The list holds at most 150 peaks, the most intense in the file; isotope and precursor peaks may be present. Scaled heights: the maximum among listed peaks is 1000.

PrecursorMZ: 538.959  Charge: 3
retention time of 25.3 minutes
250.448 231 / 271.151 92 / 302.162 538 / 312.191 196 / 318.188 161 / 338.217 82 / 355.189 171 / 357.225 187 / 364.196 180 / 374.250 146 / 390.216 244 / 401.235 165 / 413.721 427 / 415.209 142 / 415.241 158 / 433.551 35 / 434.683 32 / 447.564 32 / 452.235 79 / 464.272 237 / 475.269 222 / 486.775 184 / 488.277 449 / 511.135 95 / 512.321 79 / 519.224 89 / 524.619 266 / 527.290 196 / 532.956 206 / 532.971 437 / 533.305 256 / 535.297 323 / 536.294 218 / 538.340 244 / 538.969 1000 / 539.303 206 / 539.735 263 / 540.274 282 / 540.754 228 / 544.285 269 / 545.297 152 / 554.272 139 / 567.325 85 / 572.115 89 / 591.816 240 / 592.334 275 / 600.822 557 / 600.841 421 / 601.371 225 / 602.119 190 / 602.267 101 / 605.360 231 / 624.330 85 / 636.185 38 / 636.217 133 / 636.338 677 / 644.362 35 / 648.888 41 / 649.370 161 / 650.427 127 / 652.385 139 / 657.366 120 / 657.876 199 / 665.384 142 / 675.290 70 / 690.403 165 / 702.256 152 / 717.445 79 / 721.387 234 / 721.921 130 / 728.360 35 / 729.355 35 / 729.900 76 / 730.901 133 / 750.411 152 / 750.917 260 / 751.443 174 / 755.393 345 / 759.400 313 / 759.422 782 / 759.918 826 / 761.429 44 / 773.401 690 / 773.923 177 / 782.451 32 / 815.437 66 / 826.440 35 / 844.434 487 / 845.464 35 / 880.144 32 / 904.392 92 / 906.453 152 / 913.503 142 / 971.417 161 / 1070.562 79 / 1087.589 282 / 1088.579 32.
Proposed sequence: PGFLIDKAHTATTSR (prob. 99%)
Mods: none
Matched intensity: 28%
Bond coverage: 10 of 14
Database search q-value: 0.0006
Neutral mass: 1613.855 Da
Specificity: one end was not made by the enzyme
Order taken from the database: A11-R15
Interpreted peaks:
FLI internal 374.250
y8-H2O 2+ 413.721
b4 415.241
y9 2+ 486.775
p-H2O 3+ 532.956
y5 535.297
y10 2+ 544.285
y11-H2O 2+ 591.816
y11 2+ 600.822
y6 636.338
y12 2+ 657.366
y13 2+ 730.901
y14-H2O 2+ 750.411
y14-H2O 2+ isotope 750.917
y7-H2O 755.393
y14 2+ 759.400
y7 773.401
y8 844.434

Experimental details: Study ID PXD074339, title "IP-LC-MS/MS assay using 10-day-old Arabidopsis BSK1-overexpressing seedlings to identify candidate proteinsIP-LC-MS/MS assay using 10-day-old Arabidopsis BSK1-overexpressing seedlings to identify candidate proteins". The origin of the sample is Arabidopsis thaliana. Sample details: material: seedlings; time: 10 days; extract: anti-GFP immunoprecipitation. Digestion: trypsin. For these measurements the instrument was timsTOF Pro and fragmentation was done by CID.